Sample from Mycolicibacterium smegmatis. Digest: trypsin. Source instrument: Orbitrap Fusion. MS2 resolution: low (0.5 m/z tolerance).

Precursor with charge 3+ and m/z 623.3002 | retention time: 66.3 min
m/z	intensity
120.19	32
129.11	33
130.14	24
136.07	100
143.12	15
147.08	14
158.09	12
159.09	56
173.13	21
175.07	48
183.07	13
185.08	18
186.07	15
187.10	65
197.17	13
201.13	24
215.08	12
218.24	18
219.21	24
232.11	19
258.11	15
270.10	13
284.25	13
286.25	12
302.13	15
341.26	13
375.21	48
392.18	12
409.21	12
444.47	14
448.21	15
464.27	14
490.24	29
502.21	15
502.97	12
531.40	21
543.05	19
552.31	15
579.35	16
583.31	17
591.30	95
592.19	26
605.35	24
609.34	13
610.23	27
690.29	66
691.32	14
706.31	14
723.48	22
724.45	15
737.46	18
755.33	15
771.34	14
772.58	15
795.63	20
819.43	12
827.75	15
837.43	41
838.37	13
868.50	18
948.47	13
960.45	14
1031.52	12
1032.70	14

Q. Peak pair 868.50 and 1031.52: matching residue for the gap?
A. They sit 163.02 apart, and that matches tyrosine (Y) (residue mass 163.06).

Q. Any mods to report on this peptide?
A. No modification to report.

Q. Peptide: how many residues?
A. A total of 16 residues.

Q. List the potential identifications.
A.
  FDKGYISGYFVTDAER: high

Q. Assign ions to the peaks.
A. 120.19 (imm(F)), 136.07 (imm(Y)), 158.09 (y1-NH3), 175.07 (y1), 375.21 (y3), 448.21 (b4), 490.24 (y4), 583.31 (a5), 591.30 (y5), 592.19 (y5 isotope), 690.29 (y6), 691.32 (y6 isotope), 819.43 (y7-H2O), 837.43 (y7), 838.37 (y7 isotope), 868.50 (b8), 1031.52 (b9)

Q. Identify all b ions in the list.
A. b4, b8 and b9.

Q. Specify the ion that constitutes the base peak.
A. m/z 136.07: imm(Y), the immonium ion of tyrosine.

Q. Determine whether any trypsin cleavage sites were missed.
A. No cut occurred after K3, so the count is 1.

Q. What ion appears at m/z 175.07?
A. The ion at m/z 175.07 is y1, corresponding to the last residue (R), charge 1+.